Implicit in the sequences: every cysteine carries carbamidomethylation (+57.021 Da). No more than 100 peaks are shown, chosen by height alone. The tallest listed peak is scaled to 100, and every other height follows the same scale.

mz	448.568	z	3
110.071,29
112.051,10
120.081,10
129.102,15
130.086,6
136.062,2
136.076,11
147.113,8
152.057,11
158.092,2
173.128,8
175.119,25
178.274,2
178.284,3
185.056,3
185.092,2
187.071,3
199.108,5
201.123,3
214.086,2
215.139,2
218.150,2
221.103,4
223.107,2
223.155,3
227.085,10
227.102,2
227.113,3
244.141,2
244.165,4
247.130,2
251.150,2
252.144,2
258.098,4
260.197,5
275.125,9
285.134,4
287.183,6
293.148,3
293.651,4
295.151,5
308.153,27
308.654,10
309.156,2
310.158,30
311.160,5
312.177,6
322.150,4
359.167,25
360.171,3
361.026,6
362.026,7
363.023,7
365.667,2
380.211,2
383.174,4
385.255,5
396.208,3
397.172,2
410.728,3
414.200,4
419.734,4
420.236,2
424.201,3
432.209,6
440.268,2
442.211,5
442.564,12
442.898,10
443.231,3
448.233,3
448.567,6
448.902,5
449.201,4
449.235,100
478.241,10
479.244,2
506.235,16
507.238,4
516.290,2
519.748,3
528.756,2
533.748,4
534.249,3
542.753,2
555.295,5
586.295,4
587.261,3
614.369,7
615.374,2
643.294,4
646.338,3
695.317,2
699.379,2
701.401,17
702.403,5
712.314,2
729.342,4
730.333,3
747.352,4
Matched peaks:
147.113	y1 +K
260.197	y2 +L
614.369	y3 +K[Biotin]
701.401	y4 +S
419.734	y5^2+ +H
244.141	b2 +SR
359.167	b3 +D
506.235	b4 +F
643.294	b5 +H
322.150	b5^2+
730.333	b6 +S
365.667	b6^2+
542.753	b7^2+ +K[Biotin]
129.102	y1-H2O
130.086	y1-NH3
410.728	y5-H2O^2+
227.113	b2-NH3
712.314	b6-H2O
533.748	b7-H2O^2+
478.241	a4
442.564	prec-H2O^3+
448.567	prec^3+
555.295	internal SK[Biotin]L
110.071	imm(H)
120.081	imm(F)
360.171	b3 isotope
420.236	y5^2+ isotope
442.898	prec-H2O^3+ isotope
443.231	prec-H2O^3+ 2nd isotope
448.902	prec^3+ isotope
479.244	a4 isotope
507.238	b4 isotope
534.249	b7-H2O^2+ isotope
615.374	y3 isotope
702.403	y4 isotope
Possible identities:
* SRDFHSK[Biotin]LK, probable
Modified residues: biotinylation on K7 | Matched intensity: 36% | Bonds covered: 7 of 8 | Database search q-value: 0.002 | Species: Mus musculus | Observed mass: 1342.682 Da

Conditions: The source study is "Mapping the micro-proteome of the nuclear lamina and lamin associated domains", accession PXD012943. This sample is of Mus musculus origin. Digestion was done with trypsin. Fragmentation: HCD; instrument: LTQ Orbitrap.